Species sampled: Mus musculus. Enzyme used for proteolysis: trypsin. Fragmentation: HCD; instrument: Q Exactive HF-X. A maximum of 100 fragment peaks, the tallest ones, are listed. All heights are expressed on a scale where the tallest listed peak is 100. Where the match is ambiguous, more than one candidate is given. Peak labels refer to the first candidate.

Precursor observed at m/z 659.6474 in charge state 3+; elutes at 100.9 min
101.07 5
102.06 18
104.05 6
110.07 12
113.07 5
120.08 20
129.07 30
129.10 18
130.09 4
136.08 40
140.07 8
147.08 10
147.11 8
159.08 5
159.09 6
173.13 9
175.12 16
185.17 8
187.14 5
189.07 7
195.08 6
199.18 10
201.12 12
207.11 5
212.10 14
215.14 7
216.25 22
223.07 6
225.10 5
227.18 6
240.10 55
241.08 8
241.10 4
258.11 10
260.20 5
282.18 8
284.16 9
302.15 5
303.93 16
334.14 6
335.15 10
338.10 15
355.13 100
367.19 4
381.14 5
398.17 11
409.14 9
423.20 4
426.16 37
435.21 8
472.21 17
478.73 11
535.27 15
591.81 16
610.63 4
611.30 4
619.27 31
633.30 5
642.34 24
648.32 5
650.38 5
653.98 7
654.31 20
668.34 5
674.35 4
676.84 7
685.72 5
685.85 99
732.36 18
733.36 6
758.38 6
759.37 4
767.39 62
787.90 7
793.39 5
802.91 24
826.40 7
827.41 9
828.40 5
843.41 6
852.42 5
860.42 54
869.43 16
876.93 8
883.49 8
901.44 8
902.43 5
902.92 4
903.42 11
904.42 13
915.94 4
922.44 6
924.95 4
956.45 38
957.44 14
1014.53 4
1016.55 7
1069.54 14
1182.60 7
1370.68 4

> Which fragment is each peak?
mz,ion
175.12,y1
335.15,y2
472.21,y3
619.27,y4
732.36,y5
869.43,y6
435.21,y6^2+
956.45,y7
478.73,y7^2+
1069.54,y8
535.27,y8^2+
591.81,y9^2+
642.34,y10^2+
685.85,y11^2+
767.39,y12^2+
802.91,y13^2+
860.42,y14^2+
258.11,b2
676.84,y11-H2O^2+
758.38,y12-H2O^2+
915.94,y15-NH3^2+
240.10,b2-H2O
241.08,b2-NH3
355.13,b3-H2O
426.16,b4-H2O
102.06,a1
653.98,prec-NH3^3+
173.13,LS-CO internal
187.14,TL-CO internal
199.18,LL-CO internal
201.12,LS internal
215.14,TL internal
225.10,SH internal
227.18,LL internal
101.07,imm Q
110.07,imm H
120.08,imm F
136.08,imm Y

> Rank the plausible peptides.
{"EQDAYSTLLSHIFHC(+57.02)R": "99%"}

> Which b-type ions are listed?
b2.

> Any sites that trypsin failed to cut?
No site was missed.

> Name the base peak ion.
The identity of the m/z 355.13 peak is b3-H2O: the first 3 residues (EQD), charge 1+ after loss of water.

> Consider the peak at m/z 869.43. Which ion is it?
m/z 869.43: y6, the last 6 residues (HIFHCR), charge 1+.